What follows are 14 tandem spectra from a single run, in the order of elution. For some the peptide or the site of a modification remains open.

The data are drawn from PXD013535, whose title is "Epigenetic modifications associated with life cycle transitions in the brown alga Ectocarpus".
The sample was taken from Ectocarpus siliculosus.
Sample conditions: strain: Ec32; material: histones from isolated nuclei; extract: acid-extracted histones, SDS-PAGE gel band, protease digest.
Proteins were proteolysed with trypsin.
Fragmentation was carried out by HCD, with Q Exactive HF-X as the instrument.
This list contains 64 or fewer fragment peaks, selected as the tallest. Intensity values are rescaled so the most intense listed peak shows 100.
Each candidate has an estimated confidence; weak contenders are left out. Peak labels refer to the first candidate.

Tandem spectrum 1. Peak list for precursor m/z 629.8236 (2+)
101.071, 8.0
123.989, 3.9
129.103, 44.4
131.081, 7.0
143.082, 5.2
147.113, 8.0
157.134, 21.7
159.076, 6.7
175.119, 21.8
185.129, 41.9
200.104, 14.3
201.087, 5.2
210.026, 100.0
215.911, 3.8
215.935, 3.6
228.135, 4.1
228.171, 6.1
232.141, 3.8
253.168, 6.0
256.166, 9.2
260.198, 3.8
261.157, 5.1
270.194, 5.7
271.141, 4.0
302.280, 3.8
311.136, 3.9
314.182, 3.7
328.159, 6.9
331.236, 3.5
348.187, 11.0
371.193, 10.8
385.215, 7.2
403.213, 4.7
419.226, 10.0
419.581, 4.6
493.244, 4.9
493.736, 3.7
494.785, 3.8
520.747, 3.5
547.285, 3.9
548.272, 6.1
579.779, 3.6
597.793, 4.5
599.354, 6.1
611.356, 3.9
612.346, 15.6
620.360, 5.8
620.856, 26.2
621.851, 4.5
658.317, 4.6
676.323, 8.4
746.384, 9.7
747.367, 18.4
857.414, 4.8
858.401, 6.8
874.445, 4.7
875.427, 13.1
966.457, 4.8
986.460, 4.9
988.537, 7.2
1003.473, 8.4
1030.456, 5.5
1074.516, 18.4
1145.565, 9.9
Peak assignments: [(101.07, "imm(Q)"), (129.10, "y1-H2O"), (147.11, "y1"), (157.13, "a2"), (185.13, "b2"), (228.17, "a3"), (256.17, "b3"), (261.16, "y2"), (271.14, "int. AAQ"), (328.16, "int. AQQ"), (348.19, "y3"), (419.23, "y4"), (493.24, "y9-H2O^2"), (493.74, "y9-NH3^2"), (547.29, "y5"), (658.32, "y6-H2O"), (676.32, "y6"), (747.37, "y7"), (857.41, "y8-H2O"), (858.40, "y8-NH3"), (875.43, "y8"), (986.46, "y9-NH3"), (1003.47, "y9"), (1074.52, "y10"), (1145.57, "y11")]
Rank 1: IAAQQAQ(deam)QASNK [toss-up, 60%]; IAAQQAQQ(deam)ASNK [toss-up, 40%]
Positional isomers that this scan does not fully resolve.

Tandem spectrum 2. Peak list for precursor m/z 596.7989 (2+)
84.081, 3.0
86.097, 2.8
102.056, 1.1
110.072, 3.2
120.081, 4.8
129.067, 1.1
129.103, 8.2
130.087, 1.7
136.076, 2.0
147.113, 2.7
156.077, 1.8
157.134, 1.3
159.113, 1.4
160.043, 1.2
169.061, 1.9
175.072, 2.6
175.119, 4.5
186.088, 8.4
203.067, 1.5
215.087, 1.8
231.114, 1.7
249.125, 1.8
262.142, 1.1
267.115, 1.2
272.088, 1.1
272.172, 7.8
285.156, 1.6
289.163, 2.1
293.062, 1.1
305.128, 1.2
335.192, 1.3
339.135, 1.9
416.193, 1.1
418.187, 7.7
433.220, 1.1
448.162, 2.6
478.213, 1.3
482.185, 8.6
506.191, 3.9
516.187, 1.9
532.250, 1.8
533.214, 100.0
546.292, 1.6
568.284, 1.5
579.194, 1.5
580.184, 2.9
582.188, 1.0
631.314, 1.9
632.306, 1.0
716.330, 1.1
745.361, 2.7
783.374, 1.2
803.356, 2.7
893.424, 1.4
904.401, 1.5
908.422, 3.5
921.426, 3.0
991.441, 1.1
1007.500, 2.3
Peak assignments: none made
Rank 1: no confident match

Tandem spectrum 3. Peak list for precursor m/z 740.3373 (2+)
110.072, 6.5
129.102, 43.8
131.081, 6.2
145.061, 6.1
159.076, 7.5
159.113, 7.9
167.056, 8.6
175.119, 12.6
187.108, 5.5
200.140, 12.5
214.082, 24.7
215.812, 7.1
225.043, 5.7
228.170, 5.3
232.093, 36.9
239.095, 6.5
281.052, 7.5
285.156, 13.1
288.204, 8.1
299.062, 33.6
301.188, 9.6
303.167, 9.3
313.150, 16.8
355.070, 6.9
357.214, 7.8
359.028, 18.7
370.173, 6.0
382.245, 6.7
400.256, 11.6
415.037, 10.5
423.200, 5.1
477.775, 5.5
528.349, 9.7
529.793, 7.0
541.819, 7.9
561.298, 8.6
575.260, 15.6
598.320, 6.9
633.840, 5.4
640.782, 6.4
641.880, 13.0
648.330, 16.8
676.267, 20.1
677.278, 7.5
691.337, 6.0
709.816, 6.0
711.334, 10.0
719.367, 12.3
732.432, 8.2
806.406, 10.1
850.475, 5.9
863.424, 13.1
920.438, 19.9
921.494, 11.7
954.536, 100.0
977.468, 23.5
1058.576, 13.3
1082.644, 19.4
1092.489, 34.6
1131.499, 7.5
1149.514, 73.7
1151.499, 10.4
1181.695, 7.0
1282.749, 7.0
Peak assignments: [(145.06, "b2"), (175.12, "y1"), (214.08, "b3-H2O"), (232.09, "b3"), (288.20, "y2"), (313.15, "b4-H2O"), (370.17, "b5-H2O"), (561.30, "y5"), (575.26, "y13^2"), (648.33, "y6"), (719.37, "y7"), (806.41, "y8"), (863.42, "y9"), (920.44, "y10"), (977.47, "y11"), (1092.49, "y12"), (1131.50, "y13-H2O"), (1149.51, "y13")]
Rank 1: SGSVGN(deam)GGGSASSGELR [near certain, 99%]

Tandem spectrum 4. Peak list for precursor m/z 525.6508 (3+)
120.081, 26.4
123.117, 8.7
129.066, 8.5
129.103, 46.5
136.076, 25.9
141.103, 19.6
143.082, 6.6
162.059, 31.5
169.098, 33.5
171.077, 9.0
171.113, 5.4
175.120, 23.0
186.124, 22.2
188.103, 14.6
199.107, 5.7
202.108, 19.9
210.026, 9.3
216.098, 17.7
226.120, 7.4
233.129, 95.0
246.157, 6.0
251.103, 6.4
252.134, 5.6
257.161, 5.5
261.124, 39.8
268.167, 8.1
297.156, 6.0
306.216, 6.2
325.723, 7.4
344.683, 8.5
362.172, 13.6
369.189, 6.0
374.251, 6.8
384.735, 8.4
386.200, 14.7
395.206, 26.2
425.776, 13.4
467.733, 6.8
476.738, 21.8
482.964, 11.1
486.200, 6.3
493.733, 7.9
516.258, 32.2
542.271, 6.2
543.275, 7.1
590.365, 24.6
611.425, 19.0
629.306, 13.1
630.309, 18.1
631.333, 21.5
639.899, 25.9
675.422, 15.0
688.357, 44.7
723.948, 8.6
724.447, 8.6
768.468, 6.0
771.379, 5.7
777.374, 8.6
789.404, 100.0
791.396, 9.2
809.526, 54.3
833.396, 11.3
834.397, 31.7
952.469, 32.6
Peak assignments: [(129.07, "b2"), (175.12, "y1"), (226.12, "b3"), (297.16, "b4"), (306.22, "y5^2"), (482.96, "y15^3"), (590.37, "y12^2"), (611.43, "y5"), (639.90, "y13^2"), (675.42, "y14^2"), (723.95, "y15^2"), (724.45, "y15^2 M+1"), (809.53, "y7")]
Rank 1: GAPAVGGAGKPTPLLIR [very likely, 90%]
Specificity: one end was not made by the enzyme

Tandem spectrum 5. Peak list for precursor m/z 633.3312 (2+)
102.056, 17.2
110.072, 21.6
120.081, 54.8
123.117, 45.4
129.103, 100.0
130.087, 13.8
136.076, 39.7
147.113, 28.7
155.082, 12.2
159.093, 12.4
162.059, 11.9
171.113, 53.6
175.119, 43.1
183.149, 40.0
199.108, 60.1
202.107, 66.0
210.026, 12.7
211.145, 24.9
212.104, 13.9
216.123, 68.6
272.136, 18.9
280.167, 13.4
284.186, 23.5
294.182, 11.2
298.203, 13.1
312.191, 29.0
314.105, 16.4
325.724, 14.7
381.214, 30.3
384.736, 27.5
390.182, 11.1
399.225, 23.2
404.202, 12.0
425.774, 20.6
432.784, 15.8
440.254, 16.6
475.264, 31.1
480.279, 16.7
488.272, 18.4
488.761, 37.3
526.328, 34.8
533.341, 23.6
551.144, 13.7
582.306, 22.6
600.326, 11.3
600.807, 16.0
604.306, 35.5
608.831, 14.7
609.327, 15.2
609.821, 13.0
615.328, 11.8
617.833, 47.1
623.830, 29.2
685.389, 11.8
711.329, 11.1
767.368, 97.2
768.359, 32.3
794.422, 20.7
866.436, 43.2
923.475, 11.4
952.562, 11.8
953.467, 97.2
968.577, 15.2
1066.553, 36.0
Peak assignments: [(102.06, "imm(E)"), (136.08, "imm(Y)"), (171.11, "a2"), (175.12, "y1"), (199.11, "b2"), (294.18, "b3-H2O"), (312.19, "b3"), (381.21, "b4-H2O"), (399.23, "b4"), (475.26, "y5"), (480.28, "b5-H2O"), (582.31, "y11^2"), (604.31, "y6"), (623.83, "prec-H2O^2"), (767.37, "y7"), (866.44, "y8"), (953.47, "y9"), (1066.55, "y10")]
Rank 1: TPLSVYEATAGR at M+1 [near certain, 99%]

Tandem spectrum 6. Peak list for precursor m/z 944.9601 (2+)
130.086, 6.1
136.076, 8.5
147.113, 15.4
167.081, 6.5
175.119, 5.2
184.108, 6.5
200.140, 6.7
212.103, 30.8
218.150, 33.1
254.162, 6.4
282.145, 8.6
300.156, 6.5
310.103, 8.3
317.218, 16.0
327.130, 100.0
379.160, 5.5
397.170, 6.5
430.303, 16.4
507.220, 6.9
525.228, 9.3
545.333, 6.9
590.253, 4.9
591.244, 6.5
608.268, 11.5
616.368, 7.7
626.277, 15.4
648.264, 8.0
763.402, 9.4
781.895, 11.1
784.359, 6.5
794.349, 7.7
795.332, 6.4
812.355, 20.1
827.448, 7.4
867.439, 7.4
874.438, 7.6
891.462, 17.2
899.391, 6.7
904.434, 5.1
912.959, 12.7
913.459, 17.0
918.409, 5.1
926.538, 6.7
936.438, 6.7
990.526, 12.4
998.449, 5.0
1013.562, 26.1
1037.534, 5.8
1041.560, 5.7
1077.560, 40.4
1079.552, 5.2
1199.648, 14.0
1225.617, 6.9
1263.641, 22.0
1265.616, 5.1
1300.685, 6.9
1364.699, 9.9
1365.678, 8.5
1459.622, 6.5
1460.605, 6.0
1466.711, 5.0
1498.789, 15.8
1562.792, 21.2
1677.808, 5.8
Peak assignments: [(130.09, "y1-NH3"), (147.11, "y1"), (184.11, "a2"), (200.14, "y2-H2O"), (212.10, "b2"), (218.15, "y2"), (282.15, "int. PTT-H2O"), (300.16, "int. PTT"), (310.10, "b3-NH3"), (317.22, "y3"), (327.13, "b3"), (430.30, "y4"), (507.22, "b5-H2O"), (525.23, "b5"), (545.33, "y5"), (608.27, "b6-H2O"), (616.37, "y6"), (626.28, "b6"), (763.40, "y7"), (781.90, "y14^2"), (784.36, "a7"), (794.35, "b7-H2O"), (795.33, "b7-NH3"), (812.36, "b7"), (874.44, "y8-NH3"), (891.46, "y8"), (899.39, "b8"), (912.96, "prec-CH4SO^2"), (913.46, "prec-CH4SO^2 M+1"), (936.44, "prec-NH3^2"), (990.53, "y9"), (998.45, "b9"), (1013.56, "y10-CH4SO"), (1077.56, "y10"), (1199.65, "y11-CH4SO"), (1263.64, "y11"), (1300.69, "y12-CH4SO"), (1364.70, "y12"), (1459.62, "b13"), (1498.79, "y14-CH4SO"), (1562.79, "y14"), (1677.81, "y15")]
Rank 1: PNDPTTWSVQM(ox)ADLVAK [near certain, 99%]
Specificity: one end was not made by the enzyme

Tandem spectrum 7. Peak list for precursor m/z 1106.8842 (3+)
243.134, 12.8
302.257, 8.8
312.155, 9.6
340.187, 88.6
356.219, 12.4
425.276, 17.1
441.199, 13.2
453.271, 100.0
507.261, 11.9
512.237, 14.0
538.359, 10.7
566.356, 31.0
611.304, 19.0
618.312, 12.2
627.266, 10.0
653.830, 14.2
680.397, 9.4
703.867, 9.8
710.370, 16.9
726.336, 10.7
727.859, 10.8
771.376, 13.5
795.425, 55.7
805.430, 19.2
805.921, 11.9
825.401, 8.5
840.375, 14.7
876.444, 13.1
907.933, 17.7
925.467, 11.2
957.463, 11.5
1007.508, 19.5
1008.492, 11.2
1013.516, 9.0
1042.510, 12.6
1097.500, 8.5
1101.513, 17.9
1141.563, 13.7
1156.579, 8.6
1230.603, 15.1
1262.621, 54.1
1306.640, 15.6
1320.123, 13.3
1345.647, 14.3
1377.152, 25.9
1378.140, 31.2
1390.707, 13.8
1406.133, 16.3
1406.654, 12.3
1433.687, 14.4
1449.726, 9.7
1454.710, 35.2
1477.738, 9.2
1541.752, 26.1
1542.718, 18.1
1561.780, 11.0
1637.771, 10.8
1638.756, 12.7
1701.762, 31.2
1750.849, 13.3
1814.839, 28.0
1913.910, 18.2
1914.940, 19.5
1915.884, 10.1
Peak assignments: [(243.13, "int. IE"), (312.16, "int. PDV"), (340.19, "b3"), (356.22, "int. IEL"), (425.28, "a4"), (441.20, "int. PDVE"), (453.27, "b4"), (507.26, "y5"), (512.24, "int. PDVEA"), (538.36, "a5"), (566.36, "b5"), (611.30, "int. PDVEAV"), (680.40, "b6"), (727.86, "y14^2"), (771.38, "y15^2"), (795.43, "b7"), (805.43, "y8"), (876.44, "y9"), (907.93, "y17^2"), (925.47, "y18-CH4SO^2"), (957.46, "y18^2"), (1007.51, "b9"), (1013.52, "y10"), (1042.51, "y20^2"), (1141.56, "y11"), (1156.58, "y22^2"), (1262.62, "y24^2"), (1306.64, "b12"), (1320.12, "y25^2"), (1377.15, "y26^2"), (1390.71, "y14-CH4SO"), (1433.69, "y27^2"), (1454.71, "y14"), (1477.74, "y15-CH4SO"), (1541.75, "y15"), (1542.72, "b29-NH3^2"), (1637.77, "y16-CH4SO"), (1701.76, "y16"), (1750.85, "y17-CH4SO"), (1814.84, "y17"), (1913.91, "y18")]
Rank 1: PIELINDPDVEAVVIC(cam)SPTDQHAGQIM(ox)AAAK [near certain, 99%]
Specificity: one end was not made by the enzyme

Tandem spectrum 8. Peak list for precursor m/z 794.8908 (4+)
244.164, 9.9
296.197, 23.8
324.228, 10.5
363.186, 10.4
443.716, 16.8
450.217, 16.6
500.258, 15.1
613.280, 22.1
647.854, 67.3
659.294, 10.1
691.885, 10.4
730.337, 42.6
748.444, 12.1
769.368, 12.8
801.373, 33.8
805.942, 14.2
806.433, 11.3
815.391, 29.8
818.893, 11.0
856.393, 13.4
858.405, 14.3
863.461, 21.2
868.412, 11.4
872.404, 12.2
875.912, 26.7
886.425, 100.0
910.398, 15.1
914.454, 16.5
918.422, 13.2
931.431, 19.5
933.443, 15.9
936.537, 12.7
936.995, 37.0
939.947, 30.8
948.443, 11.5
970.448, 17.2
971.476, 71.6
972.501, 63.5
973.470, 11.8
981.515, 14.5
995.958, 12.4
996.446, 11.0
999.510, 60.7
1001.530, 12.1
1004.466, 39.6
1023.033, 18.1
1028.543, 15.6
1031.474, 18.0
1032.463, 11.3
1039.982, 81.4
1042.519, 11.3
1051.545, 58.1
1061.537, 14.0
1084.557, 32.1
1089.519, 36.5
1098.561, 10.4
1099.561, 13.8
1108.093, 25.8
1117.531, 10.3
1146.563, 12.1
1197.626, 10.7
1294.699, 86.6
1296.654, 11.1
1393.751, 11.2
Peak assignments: [(363.19, "y3"), (443.72, "b10^2"), (450.22, "y4"), (500.26, "b11^2"), (613.28, "y5"), (769.37, "y7"), (815.39, "b9"), (818.89, "y14^2"), (856.39, "y8"), (868.41, "b10-H2O"), (875.91, "y15^2"), (886.43, "b10"), (931.43, "y16-NH3^2"), (939.95, "y16^2"), (970.45, "y9"), (981.52, "b11-H2O"), (995.96, "y17-NH3^2"), (999.51, "b11"), (1004.47, "y17^2"), (1031.47, "y18-NH3^2"), (1039.98, "y18^2"), (1089.52, "y19^2"), (1098.56, "b12"), (1099.56, "b12 M+1"), (1117.53, "y10")]
Rank 1: GAVDKGDTAAIVAEQNCFRLFNSGVYSTDK [near certain, 99%]

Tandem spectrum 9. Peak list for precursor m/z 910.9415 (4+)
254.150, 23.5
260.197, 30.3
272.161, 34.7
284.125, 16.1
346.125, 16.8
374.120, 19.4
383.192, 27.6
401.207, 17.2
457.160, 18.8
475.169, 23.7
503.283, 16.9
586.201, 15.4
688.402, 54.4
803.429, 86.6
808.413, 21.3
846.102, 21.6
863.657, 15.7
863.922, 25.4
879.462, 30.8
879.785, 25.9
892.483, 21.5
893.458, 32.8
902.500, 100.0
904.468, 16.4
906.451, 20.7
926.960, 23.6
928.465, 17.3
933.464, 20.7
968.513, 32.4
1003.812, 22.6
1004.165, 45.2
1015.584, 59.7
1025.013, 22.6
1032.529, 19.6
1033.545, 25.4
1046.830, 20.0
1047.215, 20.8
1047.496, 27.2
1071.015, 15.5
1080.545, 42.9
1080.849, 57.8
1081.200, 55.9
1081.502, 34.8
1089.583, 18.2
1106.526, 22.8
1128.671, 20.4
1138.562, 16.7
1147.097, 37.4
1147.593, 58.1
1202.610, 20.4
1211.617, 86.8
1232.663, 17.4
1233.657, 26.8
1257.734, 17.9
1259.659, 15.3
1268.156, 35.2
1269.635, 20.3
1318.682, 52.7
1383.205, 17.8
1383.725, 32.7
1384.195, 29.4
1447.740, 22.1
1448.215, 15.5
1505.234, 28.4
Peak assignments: [(254.15, "b3-H2O"), (260.20, "y2"), (272.16, "b3"), (346.13, "int. TED"), (374.12, "int. EDE"), (383.19, "b4-H2O"), (401.21, "b4"), (475.17, "int. ETED"), (503.28, "y4"), (688.40, "y6"), (803.43, "y7"), (879.46, "y23^3"), (902.50, "y8"), (906.45, "prec-NH3^4"), (968.51, "y17^2"), (1003.81, "y26^3"), (1015.58, "y9"), (1046.83, "y27^3"), (1089.58, "y19^2"), (1128.67, "y10"), (1138.56, "y20-NH3^2"), (1147.10, "y20^2"), (1147.59, "y20^2 M+1"), (1202.61, "y21-H2O^2"), (1211.62, "y21^2"), (1259.66, "y22-NH3^2"), (1268.16, "y22^2"), (1318.68, "y23^2"), (1383.21, "y24^2"), (1447.74, "y25^2"), (1505.23, "y26^2")]
Rank 1: VATETEDEETIEDEINHGQLEELLVDGKNELK at M+1 [near certain, 99%]

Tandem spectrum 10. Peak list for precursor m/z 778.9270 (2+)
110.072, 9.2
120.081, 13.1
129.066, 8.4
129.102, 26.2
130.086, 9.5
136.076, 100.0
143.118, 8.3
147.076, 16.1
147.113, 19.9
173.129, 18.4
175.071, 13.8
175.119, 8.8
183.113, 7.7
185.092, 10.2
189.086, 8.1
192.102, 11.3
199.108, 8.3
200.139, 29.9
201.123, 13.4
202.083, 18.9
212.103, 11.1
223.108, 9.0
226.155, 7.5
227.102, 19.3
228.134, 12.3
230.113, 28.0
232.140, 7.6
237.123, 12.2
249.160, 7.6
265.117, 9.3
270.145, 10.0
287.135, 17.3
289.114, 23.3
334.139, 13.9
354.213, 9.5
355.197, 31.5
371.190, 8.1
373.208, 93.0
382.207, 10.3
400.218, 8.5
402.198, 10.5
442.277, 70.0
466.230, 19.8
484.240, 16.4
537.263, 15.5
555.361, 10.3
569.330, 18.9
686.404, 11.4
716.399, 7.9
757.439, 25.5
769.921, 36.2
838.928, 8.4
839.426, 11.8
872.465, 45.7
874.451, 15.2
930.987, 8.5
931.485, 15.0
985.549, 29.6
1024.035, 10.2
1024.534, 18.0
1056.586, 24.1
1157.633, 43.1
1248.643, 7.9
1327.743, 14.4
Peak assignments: [(175.12, "y1"), (212.10, "b2-H2O"), (230.11, "b2"), (232.14, "y2"), (287.14, "b3"), (371.19, "int. AIDA"), (373.21, "int. TGIT"), (382.21, "b4-H2O"), (400.22, "b4"), (442.28, "y4"), (484.24, "b5-NH3"), (555.36, "y5"), (686.40, "y6"), (757.44, "y7"), (769.92, "prec-H2O^2"), (872.47, "y8"), (985.55, "y9"), (1056.59, "y10"), (1157.63, "y11"), (1327.74, "y13")]
Rank 1: QTGITAIDAMIPIGR [near certain, 99%]
Specificity: one end was not made by the enzyme

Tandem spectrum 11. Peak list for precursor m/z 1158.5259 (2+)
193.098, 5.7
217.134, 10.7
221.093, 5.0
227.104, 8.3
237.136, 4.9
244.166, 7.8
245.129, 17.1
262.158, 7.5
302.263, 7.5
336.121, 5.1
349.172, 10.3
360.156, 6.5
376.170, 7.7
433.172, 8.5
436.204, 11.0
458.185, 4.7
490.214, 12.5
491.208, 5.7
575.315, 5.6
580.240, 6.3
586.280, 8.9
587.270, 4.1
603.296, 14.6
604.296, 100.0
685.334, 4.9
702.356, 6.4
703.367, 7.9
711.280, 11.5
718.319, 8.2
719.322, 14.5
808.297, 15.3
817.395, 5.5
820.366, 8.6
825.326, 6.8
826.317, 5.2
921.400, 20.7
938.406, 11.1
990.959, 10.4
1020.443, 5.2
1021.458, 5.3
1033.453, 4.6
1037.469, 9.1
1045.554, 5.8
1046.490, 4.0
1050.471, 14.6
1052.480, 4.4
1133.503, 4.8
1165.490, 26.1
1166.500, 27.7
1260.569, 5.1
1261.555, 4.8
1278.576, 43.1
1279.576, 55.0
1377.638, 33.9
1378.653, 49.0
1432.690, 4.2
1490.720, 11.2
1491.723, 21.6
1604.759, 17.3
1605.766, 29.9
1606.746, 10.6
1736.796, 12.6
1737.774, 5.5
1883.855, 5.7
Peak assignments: [(193.10, "a2"), (217.13, "int. PF-CO"), (221.09, "b2"), (245.13, "int. PF"), (336.12, "b3"), (349.17, "y3"), (360.16, "int. DPF"), (376.17, "int. PFM"), (433.17, "b4"), (436.20, "y4"), (458.19, "int. PASSD"), (490.21, "y5-NH3"), (580.24, "b5"), (586.28, "y6-H2O"), (587.27, "y6-NH3"), (603.30, "int. PFMNL"), (604.30, "y6"), (711.28, "b6"), (719.32, "y7"), (808.30, "b7-NH3"), (820.37, "y8"), (825.33, "b7"), (938.41, "b8"), (1020.44, "b9-NH3"), (1037.47, "b9"), (1050.47, "y10"), (1165.49, "y11"), (1166.50, "y11 M+1"), (1260.57, "y12-H2O"), (1261.56, "y12-NH3"), (1278.58, "y12"), (1279.58, "y12 M+1"), (1377.64, "y13"), (1378.65, "y13 M+1"), (1490.72, "y14"), (1491.72, "y14 M+1"), (1604.76, "y15"), (1605.77, "y15 M+1")]
Rank 1: GYDPFMNLVLDETTDPASSDK at M+1 [near certain, 99%]

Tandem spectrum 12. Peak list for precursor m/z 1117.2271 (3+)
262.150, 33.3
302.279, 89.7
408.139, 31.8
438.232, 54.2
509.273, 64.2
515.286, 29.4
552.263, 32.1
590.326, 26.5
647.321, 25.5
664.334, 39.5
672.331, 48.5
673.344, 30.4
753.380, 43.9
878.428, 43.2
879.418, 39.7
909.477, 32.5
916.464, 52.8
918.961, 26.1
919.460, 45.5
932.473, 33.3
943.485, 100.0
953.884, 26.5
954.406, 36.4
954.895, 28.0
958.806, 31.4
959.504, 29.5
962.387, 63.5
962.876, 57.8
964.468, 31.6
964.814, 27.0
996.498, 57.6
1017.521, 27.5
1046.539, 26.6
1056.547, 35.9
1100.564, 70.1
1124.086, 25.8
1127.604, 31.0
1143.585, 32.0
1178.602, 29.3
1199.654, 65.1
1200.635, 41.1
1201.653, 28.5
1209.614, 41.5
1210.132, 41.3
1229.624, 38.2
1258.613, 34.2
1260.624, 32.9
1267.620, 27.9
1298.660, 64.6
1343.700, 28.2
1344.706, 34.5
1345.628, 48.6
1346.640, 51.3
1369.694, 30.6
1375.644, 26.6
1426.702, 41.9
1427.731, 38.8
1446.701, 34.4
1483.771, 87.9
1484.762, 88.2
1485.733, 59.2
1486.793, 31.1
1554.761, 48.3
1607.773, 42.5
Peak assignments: [(408.14, "int. YED"), (438.23, "y3"), (509.27, "y4"), (515.29, "b11^2"), (672.33, "y5"), (673.34, "b14-NH3^2"), (916.46, "b10"), (919.46, "y18-H2O^2"), (932.47, "b18^2"), (943.49, "y8"), (1056.55, "y9"), (1127.60, "y10"), (1199.65, "b13"), (1298.66, "y12"), (1344.71, "b14-H2O"), (1369.69, "y13"), (1426.70, "y14"), (1446.70, "b30-NH3^2"), (1483.77, "y15"), (1484.76, "y15 M+1"), (1554.76, "y16")]
Rank 1: GSSVAKDATVLAVYEDWAGGAGNALGTLYAYQK at M+3 [very likely, 90%]

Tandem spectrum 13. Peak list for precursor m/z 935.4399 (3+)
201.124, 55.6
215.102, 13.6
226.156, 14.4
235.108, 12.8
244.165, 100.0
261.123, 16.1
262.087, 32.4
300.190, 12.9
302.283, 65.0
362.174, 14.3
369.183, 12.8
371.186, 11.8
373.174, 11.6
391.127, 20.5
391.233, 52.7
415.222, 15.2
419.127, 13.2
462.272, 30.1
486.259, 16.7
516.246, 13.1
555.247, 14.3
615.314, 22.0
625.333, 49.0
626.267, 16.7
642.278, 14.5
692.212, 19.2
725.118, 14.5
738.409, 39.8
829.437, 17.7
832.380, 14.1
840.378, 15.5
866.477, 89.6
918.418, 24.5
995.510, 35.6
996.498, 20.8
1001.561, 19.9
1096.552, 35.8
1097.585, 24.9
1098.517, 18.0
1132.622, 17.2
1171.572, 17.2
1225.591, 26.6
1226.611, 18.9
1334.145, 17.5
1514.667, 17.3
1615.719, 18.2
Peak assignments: [(201.12, "b2"), (215.10, "int. VD"), (226.16, "y2-H2O"), (235.11, "int. YA"), (244.17, "y2"), (262.09, "int. TC(cam)"), (300.19, "b3"), (373.17, "int. DGVT"), (391.13, "int. TC(cam)E"), (391.23, "y3"), (415.22, "b4"), (462.27, "y4"), (486.26, "b5"), (615.31, "b6-H2O"), (625.33, "y5"), (738.41, "y6"), (866.48, "y8"), (995.51, "y9"), (1096.55, "y10"), (1171.57, "b12-H2O"), (1225.59, "y11"), (1514.67, "y13"), (1615.72, "y14")]
Rank 1: SIVDAFN(deam)GLDGVTC(cam)EETEGALYAFPK [very likely, 85%]; SIVDAFNGLDGVTC(cam)EETEGALYAFPK at M+1 [long shot, 5%]
The 1 Da shift has two readings: isotope or deamidation.

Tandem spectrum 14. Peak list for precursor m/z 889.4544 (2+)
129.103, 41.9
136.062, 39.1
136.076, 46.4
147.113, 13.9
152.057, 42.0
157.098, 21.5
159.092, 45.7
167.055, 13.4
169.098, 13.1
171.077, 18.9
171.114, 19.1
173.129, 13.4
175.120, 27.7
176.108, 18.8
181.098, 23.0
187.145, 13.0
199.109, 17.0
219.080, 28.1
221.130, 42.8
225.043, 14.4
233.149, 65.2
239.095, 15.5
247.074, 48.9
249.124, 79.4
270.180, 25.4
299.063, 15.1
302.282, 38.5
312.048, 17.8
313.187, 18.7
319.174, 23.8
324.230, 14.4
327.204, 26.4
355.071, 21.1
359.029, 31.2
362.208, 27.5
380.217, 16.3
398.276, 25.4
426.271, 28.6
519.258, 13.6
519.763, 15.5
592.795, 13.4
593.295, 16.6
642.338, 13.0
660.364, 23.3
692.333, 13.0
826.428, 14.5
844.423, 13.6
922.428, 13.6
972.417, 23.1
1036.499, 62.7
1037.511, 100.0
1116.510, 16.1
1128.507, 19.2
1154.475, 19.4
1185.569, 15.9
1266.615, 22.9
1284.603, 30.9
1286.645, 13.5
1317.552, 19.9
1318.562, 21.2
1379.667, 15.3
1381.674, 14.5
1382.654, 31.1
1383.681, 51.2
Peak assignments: [(129.10, "a2"), (157.10, "b2"), (233.15, "y2"), (270.18, "b3"), (327.20, "b4"), (362.21, "y3-H2O"), (380.22, "y3"), (398.28, "a5"), (426.27, "b5"), (1116.51, "b13"), (1284.60, "b15"), (1379.67, "b16-H2O")]
Rank 1: GVLGVSDESAGSGPAIFTL at M+1 [very likely, 90%]